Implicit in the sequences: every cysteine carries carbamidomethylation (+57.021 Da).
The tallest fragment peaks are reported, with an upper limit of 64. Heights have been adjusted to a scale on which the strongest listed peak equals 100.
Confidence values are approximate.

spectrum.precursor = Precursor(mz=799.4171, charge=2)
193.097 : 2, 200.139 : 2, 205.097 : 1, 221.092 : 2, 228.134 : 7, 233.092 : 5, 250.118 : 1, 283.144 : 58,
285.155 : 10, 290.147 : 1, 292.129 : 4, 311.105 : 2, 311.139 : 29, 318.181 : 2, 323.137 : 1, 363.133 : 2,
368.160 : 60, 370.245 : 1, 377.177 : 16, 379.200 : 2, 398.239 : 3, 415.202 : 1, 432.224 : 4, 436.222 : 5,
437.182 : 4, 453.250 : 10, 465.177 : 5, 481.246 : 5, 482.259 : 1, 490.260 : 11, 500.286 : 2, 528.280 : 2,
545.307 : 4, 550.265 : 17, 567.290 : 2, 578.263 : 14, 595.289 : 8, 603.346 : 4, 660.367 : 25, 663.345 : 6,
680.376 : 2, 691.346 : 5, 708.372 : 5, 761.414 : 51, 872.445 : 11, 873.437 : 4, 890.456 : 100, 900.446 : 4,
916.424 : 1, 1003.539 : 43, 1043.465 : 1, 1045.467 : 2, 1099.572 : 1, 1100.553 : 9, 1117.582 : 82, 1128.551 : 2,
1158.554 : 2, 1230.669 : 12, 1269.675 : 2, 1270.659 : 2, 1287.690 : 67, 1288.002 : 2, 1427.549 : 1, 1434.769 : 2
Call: YFGLNIETGLLSDR
ID confidence: 0.99
Calculated monoisotopic mass: 1596.8148 Da; Precursor error: +3.0 ppm; Share of listed intensity explained: 89%; Bond coverage: 12 of 13; Protein match: DNA damage-binding protein 1 (DDB1, Q16531); Organism: Homo sapiens; Precursor neutral mass: 1596.820 Da; Order not shown by the fragments: D13-R14
Peak assignments: 200.139 [LN-CO internal] | 205.097 [FG internal] | 228.134 [LN internal] | 283.144 [a2] | 285.155 [GLN internal] | 290.147 [y2] | 311.139 [b2] | 318.181 [FGL internal] | 368.160 [b3] | 377.177 [y3] | 398.239 [GLNI internal] | 432.224 [FGLN internal] | 453.250 [a4] | 481.246 [b4] | 490.260 [y4] | 567.290 [a5] | 578.263 [b5-NH3] | 595.289 [b5] | 603.346 [y5] | 660.367 [y6] | 680.376 [a6] | 691.346 [b6-NH3] | 708.372 [b6] | 761.414 [y7] | 872.445 [y8-H2O] | 873.437 [y8-NH3] | 890.456 [y8] | 1003.539 [y9] | 1099.572 [y10-H2O] | 1100.553 [y10-NH3] | 1117.582 [y10] | 1230.669 [y11] | 1269.675 [y12-H2O] | 1270.659 [y12-NH3] | 1287.690 [y12] | 1434.769 [y13]

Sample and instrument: The origin of the sample is Homo sapiens. Experimental condition: run type: fraction series; material: cell lysate tryptic digest; method: 2D SCX-RP UHPLC-MS/MS, long gradients; fraction: SCX 20 mM salt step. Method used for fragmentation: HCD.